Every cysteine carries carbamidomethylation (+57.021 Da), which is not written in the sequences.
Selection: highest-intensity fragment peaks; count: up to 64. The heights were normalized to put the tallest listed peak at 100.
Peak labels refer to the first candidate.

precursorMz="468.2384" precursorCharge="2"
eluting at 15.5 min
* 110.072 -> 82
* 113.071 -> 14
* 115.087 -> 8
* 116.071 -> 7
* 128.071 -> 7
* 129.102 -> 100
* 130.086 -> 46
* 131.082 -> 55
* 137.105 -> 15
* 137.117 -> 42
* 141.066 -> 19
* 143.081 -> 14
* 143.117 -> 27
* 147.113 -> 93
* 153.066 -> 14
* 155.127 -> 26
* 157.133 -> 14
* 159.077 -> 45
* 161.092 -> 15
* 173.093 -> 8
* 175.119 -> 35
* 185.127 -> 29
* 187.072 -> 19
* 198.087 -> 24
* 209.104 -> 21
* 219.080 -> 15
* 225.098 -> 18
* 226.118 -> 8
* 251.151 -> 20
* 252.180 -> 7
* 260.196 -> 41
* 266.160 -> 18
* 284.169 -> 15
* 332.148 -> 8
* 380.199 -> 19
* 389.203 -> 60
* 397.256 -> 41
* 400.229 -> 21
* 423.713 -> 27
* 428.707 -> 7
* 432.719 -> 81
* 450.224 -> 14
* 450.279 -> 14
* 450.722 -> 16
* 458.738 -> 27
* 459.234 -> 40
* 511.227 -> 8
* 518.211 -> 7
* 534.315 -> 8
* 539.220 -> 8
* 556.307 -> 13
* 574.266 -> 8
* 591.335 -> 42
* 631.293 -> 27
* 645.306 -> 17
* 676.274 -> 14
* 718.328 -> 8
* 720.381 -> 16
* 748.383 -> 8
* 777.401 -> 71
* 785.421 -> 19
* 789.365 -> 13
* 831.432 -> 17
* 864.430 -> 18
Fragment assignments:
* 147.113 = y1
* 260.196 = y2
* 397.256 = y3
* 534.315 = y4
* 591.335 = y5
* 720.381 = y6
* 777.401 = y7
* 389.203 = y7++
* 864.430 = y8
* 432.719 = y8++
* 159.077 = b2
* 539.220 = b6
* 676.274 = b7
* 789.365 = b8
* 129.102 = y1-H2O
* 130.086 = y1-NH3
* 380.199 = y7-H2O++
* 423.713 = y8-H2O++
* 141.066 = b2-H2O
* 198.087 = b3-H2O
* 131.082 = a2
* 511.227 = a6
* 459.234 = precursor-H2O++
* 187.072 = internal GE
* 251.151 = internal HL
* 332.148 = internal GHH
* 110.072 = immonium H
Match: ASGEGHHLK 0.99
Chemical formula: C39H62N14O13
Mass error: +0.2 ppm
Share of listed intensity explained: 63%
From protein: Protein phosphatase 1 regulatory subunit 1B (PPP1R1B, Q9UD71)
Location: 57-65
Measured neutral mass: 934.462 Da

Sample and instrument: Species of origin: Homo sapiens. Recorded for this sample: material: prostate tissue, FFPE radical prostatectomy; method: Super-SILAC spike-in standard, Q Exactive; extract: whole cell protein extract, FASP digest, SAX fractionation. Digestion of the proteins employed trypsin. The method of fragmentation was HCD.